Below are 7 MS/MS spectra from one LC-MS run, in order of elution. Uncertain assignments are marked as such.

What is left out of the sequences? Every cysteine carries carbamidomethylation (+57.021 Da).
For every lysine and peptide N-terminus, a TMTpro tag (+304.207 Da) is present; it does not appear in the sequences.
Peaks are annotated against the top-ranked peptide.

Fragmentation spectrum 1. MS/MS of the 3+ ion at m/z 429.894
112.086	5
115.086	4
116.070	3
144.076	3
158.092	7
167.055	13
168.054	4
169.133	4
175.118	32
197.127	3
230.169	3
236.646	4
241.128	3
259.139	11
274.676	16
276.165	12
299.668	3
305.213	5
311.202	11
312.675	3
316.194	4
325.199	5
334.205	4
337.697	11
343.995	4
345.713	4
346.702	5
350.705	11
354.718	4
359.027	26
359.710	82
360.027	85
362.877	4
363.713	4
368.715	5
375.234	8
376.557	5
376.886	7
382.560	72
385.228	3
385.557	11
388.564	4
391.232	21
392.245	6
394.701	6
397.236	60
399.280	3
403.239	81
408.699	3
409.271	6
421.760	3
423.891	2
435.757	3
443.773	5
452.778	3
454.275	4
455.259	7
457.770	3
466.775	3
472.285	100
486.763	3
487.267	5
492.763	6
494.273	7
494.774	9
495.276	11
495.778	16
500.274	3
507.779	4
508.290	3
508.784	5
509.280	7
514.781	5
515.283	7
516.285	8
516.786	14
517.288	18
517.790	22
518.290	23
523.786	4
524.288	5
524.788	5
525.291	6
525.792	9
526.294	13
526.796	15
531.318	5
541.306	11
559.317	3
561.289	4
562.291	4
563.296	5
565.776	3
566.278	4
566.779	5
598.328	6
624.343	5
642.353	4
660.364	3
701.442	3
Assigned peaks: R-NH3 immonium = 112.086, y1-NH3 = 158.092, y1 = 175.118, y4^2+ = 236.646, y2-NH3 = 259.139, b2^2+ = 274.676, y2 = 276.165, tag ion = 305.213, b3-H2O^2+ = 316.194, b3^2+ = 325.199, b4-H3PO4^2+ = 359.710, y3 = 375.234, b1 = 392.245, prec-H3PO4^3+ = 397.236, b4^2+ = 408.699, prec-H2O^3+ = 423.891, y4-H2O = 454.275, y4-NH3 = 455.259, b6-H3PO4^2+ = 457.770, y4 = 472.285, b7-H3PO4^2+ = 508.290, b2-NH3 = 531.318, y5-H3PO4 = 541.306, y6-H3PO4 = 642.353
Candidate sequences:
#1 SRTS(+79.97)PVTR | 0.85
#2 SRT(+79.97)SPVTR | 0.10
Residues the ladder does not order: none

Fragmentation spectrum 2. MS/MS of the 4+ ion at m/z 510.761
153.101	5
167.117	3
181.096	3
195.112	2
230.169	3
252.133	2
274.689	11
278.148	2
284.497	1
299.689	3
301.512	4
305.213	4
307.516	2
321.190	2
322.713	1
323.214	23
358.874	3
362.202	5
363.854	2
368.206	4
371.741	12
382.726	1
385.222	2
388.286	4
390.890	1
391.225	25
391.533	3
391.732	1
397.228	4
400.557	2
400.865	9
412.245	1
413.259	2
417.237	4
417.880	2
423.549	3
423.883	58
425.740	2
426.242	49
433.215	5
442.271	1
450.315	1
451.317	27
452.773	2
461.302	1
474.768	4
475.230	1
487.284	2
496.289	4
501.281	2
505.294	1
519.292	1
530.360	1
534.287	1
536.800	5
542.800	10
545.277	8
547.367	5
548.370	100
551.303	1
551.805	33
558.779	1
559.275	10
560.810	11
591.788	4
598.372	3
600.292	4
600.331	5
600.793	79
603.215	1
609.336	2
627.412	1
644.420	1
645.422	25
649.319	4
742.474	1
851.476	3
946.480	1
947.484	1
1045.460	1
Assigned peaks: int PP-CO = 167.117, int PP = 195.112, y2^2+ = 274.689, b2^2+ = 299.689, tag ion = 305.213, y3^2+ = 323.214, y4^2+ = 371.741, b4-H2O^2+ = 382.726, b4^2+ = 391.732, y5-H3PO4^2+ = 413.259, b5-H3PO4^2+ = 426.242, b1 = 442.271, y1 = 451.317, b6-H3PO4^2+ = 474.768, b5^2+ = 475.230, y2-H2O = 530.360, y2 = 548.370, b7^2+ = 559.275, b2 = 598.372, b8-H3PO4^2+ = 600.793, y3-H2O = 627.412, y3 = 645.422, b9-H3PO4^2+ = 649.319, y4 = 742.474, b5-H3PO4 = 851.476
Candidate sequences:
#1 HRPSS(+79.97)PAT(+79.97)PPPK | 0.80
#2 HRPS(+79.97)SPAT(+79.97)PPPK | 0.20

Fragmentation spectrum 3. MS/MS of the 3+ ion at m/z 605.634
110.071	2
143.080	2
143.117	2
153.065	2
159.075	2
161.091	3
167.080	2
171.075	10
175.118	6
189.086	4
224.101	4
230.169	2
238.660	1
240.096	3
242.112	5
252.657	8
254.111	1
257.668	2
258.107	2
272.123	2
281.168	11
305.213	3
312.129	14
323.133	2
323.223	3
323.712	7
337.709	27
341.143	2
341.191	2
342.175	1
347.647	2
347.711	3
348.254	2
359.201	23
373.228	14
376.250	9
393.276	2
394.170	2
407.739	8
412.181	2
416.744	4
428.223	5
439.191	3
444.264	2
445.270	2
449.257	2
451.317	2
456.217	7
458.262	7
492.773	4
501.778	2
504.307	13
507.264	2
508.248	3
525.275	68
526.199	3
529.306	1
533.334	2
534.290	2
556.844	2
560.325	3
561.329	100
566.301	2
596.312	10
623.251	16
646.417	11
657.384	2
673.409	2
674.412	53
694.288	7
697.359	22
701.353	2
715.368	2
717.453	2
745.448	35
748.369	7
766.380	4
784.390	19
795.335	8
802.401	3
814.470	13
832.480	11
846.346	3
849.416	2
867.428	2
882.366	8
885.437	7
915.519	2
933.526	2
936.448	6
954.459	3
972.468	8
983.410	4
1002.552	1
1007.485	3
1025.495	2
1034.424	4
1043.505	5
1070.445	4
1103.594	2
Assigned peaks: int AS = 159.075, int ST-CO = 161.091, int ST-H2O = 171.075, y1 = 175.118, int ST = 189.086, tag ion = 305.213, y5^2+ = 312.129, y3-H2O = 341.191, y3-NH3 = 342.175, y6^2+ = 347.647, a1 = 348.254, y3 = 359.201, b1 = 376.250, y4-H3PO4 = 428.223, b2 = 504.307, y5-H3PO4 = 525.275, y4 = 526.199, a3 = 533.334, b3 = 561.329, y6-H3PO4 = 596.312, y5 = 623.251, a4 = 646.417, b4-NH3 = 657.384, b4 = 674.412, y6 = 694.288, y7-H3PO4 = 697.359, a5 = 717.453, b5 = 745.448, y8-H3PO4 = 784.390, y7 = 795.335, b6-H2O = 814.470, b6 = 832.480, y8 = 882.366, y9-H3PO4 = 885.437, b7-H2O = 915.519, b7 = 933.526, y10-H3PO4 = 972.468, y9 = 983.410, b8-H2O = 1002.552, y11-H3PO4 = 1043.505, y10 = 1070.445, b9-H2O = 1103.594
Candidate sequences:
#1 AQGLASTSTAPS(+79.97)PSR | 0.99
Residues the ladder does not order: P13-S14

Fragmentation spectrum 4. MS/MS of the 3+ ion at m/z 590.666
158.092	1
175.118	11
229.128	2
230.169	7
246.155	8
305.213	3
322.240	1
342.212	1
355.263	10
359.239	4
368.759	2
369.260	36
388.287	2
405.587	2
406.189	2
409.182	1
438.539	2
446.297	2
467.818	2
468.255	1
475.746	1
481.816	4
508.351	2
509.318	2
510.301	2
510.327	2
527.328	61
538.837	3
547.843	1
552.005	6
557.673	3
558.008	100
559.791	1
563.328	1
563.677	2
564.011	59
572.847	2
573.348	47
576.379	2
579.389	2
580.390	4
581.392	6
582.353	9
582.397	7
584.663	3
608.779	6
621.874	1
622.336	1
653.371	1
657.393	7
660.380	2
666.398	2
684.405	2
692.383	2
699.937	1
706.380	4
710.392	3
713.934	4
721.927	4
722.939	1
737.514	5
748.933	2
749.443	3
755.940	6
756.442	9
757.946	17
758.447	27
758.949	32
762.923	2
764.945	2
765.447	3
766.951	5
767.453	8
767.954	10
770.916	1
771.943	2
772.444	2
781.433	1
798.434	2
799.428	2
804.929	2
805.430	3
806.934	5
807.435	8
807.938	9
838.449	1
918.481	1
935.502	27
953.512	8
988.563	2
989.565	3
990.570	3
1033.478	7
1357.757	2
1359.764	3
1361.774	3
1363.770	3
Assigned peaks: y1-NH3 = 158.092, y1 = 175.118, y2-NH3 = 229.128, y2 = 246.155, tag ion = 305.213, y3-NH3 = 342.212, y3 = 359.239, b1^2+ = 369.260, b3^2+ = 446.297, y11-H3PO4^2+ = 468.255, b4^2+ = 481.816, y5-NH3 = 510.301, b5^2+ = 510.327, y5 = 527.328, b6^2+ = 538.837, prec-H3PO4^3+ = 558.008, b7-H3PO4^2+ = 573.348, prec-H2O^3+ = 584.663, b8-H3PO4^2+ = 621.874, b7^2+ = 622.336, y7-H3PO4 = 653.371, b9-H3PO4^2+ = 657.393, b9^2+ = 706.380, y8-H3PO4 = 710.392, b10-H3PO4^2+ = 713.934, b1 = 737.514, b10^2+ = 762.923, y9-H3PO4 = 781.433, b11^2+ = 798.434, y10-H3PO4 = 838.449, y11-H3PO4 = 935.502, y11 = 1033.478
Candidate sequences:
#1 KPGAGGS(+79.97)PALAR | 0.99
Residues the ladder does not order: P2-G3, P8-A9

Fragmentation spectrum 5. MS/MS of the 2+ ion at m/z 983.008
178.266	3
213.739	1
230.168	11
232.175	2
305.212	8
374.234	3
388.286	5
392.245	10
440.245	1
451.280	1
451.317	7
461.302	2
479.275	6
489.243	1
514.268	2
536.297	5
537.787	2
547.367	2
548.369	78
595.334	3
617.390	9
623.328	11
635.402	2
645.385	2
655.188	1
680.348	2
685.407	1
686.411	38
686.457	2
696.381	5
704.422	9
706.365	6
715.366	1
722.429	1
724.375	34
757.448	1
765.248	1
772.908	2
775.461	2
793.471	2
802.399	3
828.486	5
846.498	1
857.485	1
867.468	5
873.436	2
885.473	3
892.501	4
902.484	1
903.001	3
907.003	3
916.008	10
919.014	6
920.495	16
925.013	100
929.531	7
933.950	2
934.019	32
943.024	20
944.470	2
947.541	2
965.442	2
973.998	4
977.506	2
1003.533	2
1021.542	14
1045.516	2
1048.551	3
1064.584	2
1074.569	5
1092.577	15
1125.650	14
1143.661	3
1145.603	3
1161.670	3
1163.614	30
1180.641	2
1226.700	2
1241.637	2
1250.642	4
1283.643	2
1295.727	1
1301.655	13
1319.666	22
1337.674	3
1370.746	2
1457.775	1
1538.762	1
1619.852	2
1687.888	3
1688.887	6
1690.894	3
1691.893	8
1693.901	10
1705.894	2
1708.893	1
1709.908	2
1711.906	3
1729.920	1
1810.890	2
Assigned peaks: tag ion = 305.212, b1 = 392.245, int PVTAA = 440.245, a2 = 451.280, y1 = 451.317, b2 = 479.275, b3 = 536.297, y2 = 548.369, a4 = 595.334, y3-H3PO4 = 617.390, b4 = 623.328, a5 = 696.381, y4-H3PO4 = 704.422, b5-H2O = 706.365, y3 = 715.366, b5 = 724.375, y5-H3PO4 = 775.461, y4 = 802.399, y6-H3PO4 = 846.498, y5 = 873.436, a7 = 892.501, b7-H2O = 902.484, b7 = 920.495, prec-H3PO4^2+ = 934.019, y6 = 944.470, y7-H3PO4 = 947.541, prec-H2O^2+ = 973.998, b8-H2O = 1003.533, b8 = 1021.542, y7 = 1045.516, a9 = 1064.584, b9-H2O = 1074.569, b9 = 1092.577, y9-H3PO4 = 1143.661, b10-H2O = 1145.603, b10 = 1163.614, y9 = 1241.637, b11 = 1250.642, b12-H3PO4 = 1319.666
Candidate sequences:
#1 SSGSTPVTAASS(+79.97)PK | 0.99
Residues the ladder does not order: P6-V7

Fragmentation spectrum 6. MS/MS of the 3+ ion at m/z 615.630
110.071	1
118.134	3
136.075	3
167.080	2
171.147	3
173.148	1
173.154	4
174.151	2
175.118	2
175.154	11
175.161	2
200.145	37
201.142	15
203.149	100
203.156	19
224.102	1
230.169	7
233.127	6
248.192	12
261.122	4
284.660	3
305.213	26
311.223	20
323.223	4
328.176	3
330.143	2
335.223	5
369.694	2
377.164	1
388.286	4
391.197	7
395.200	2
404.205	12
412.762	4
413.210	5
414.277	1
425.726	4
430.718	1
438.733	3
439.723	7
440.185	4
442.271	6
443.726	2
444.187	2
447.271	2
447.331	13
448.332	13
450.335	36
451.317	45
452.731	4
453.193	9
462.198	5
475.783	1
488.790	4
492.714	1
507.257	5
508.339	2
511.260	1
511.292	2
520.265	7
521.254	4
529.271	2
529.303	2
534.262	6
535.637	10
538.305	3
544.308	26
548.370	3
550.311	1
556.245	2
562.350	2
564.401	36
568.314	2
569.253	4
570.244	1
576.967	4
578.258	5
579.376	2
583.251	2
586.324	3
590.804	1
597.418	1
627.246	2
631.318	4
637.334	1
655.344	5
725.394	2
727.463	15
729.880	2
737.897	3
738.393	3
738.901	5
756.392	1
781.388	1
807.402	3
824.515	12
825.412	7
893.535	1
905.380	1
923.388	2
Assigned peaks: H immonium = 110.071, Y immonium = 136.075, b3-H2O^2+ = 284.660, tag ion = 305.213, b4-H3PO4^2+ = 328.176, b4^2+ = 377.164, y4^2+ = 412.762, a1 = 414.277, b1 = 442.271, y5-H3PO4^2+ = 447.271, y1 = 451.317, b6-H3PO4^2+ = 462.198, b2-H2O = 511.292, b2 = 529.303, y2 = 564.401, b3-H2O = 568.314, b3 = 586.324, b4-H3PO4 = 655.344, y3 = 727.463, b5-H3PO4 = 756.392, y4 = 824.515, y5-H3PO4 = 893.535, b6-H3PO4 = 923.388
Candidate sequences:
#1 HSGS(+79.97)TS(+79.97)PYLK | 0.90
#2 HS(+79.97)GSTS(+79.97)PYLK | 0.05
Residues the ladder does not order: T5-S6

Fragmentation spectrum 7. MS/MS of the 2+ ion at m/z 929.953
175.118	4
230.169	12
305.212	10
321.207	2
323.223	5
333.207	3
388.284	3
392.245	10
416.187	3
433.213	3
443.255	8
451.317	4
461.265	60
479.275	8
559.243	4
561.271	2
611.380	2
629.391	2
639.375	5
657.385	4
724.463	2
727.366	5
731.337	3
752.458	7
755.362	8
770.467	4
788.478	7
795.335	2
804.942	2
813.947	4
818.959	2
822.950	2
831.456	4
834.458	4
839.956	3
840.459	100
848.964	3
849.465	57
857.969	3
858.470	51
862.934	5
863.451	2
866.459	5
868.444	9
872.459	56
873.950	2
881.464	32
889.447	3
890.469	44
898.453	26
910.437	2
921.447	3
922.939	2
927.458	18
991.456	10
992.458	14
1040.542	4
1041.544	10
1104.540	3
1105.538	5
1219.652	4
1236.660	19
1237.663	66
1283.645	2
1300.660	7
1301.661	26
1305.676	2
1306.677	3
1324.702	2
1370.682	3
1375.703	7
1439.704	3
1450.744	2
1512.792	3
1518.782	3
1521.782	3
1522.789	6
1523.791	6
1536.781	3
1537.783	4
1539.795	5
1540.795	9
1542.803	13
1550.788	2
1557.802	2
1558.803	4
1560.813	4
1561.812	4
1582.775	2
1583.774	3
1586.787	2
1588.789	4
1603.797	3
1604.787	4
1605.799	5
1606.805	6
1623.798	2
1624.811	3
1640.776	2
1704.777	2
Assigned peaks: y1 = 175.118, tag ion = 305.212, b1 = 392.245, y4-NH3 = 416.187, y4 = 433.213, b2-H3PO4 = 461.265, b2 = 559.243, b4-H3PO4 = 657.385, a4 = 727.366, y8-CH4SO = 731.337, b4 = 755.362, b5-H3PO4 = 770.467, y8 = 795.335, b5 = 868.444, y10-CH4SO = 927.458, y10 = 991.456, y11-CH4SO = 1040.542, y11 = 1104.540, y13-CH4SO = 1236.660, y13 = 1300.660
Candidate sequences:
#1 SS(+79.97)PVLPVGSAM(+15.99)NGSR | 0.80

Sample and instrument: Experimental condition: fraction: 6. Proteolytic enzyme: trypsin. The experiment used HCD for fragmentation.